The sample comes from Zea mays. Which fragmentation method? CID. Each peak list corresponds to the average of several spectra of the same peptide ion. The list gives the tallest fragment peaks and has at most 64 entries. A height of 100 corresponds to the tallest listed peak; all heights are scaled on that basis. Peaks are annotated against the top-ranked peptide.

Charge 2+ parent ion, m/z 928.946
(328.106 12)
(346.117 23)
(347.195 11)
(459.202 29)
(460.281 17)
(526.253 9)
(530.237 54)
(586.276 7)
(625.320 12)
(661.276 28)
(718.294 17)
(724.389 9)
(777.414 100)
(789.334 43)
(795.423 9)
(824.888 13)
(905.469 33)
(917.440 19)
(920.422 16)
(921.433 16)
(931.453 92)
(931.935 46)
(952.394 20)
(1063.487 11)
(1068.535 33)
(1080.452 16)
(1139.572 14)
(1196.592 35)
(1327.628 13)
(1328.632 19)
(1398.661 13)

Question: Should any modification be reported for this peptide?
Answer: Negative.

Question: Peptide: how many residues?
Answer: Peptide length = 17 residues.

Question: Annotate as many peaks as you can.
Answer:
y(3)+ +ATR 347.195
y(4)+ +L 460.281
y(7)+ +PGY 777.414
y(8)+ +Q 905.469
y(9)+ +Y 1068.535
y(10)+ +A 1139.572
y(11)+ +G 1196.592
y(12)+ +M 1327.628
y(13)+ +A 1398.661
b(3)+ +DTE 346.117
b(4)+ +I 459.202
b(5)+ +A 530.237
b(6)+ +M 661.276
b(7)+ +G 718.294
b(8)+ +A 789.334
b(9)+ +Y 952.394
b(10)+ +Q 1080.452
y(9)-NH3++ 526.253
b(3)-H2O+ 328.106
precursor-NH3++ 920.422
y(12)+ M+1 1328.632

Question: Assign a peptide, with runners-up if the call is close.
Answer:
  DTEIAMGAYQPGYLATR (prob. 0.99)

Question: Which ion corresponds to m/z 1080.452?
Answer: m/z 1080.452, ion b(10)+, the first 10 residues (DTEIAMGAYQ), charge 1+.

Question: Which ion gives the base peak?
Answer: That's y(7)+ at m/z 777.414, in other words the last 7 residues (PGYLATR), charge 1+.

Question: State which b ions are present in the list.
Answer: b3, b4, b5, b6, b7, b8, b9 and b10.